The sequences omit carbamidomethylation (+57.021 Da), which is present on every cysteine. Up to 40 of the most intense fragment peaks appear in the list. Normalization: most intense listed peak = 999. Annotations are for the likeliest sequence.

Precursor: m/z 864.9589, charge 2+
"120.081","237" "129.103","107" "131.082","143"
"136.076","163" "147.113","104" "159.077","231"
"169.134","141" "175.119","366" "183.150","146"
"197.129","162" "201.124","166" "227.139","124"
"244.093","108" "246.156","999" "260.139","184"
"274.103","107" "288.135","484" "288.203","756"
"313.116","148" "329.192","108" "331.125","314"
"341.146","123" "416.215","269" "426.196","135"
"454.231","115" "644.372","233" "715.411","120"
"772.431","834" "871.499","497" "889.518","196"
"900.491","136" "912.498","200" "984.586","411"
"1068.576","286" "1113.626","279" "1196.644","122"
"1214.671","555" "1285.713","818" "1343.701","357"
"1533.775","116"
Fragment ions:
175.119 → y1 +R
246.156 → y2 +A
644.372 → y6
715.411 → y7 +A
772.431 → y8 +G
871.499 → y9 +V
984.586 → y10 +L
1113.626 → y11 +E
1214.671 → y12 +T
1285.713 → y13 +A
159.077 → b2 +SA
274.103 → b3 +D
331.125 → b4 +G
313.116 → b4-18
426.196 → b5-18
131.082 → a2
244.093 → internal ADG
Plausible peptides: {"SADGIATELVGAGLLDAR": 0.99}
Mods: none
Calculated mass: 1727.9054 Da
Mass error: -1.2 ppm
Intensity explained: 57%
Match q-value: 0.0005
Measured neutral mass: 1727.903 Da

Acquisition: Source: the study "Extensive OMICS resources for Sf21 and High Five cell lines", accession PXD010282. Species in the dataset: Spodoptera frugiperda and Trichoplusia ni. Sample details: strain: Sf21; material: cells; extract: tryptic peptides, high pH reversed-phase prefractionated; method: MaxQuant Andromeda peak list, HCD FTMS. The protein sample was treated with trypsin for digestion. Where isotope peaks gave a fragment's charge, it was converted to its singly charged m/z.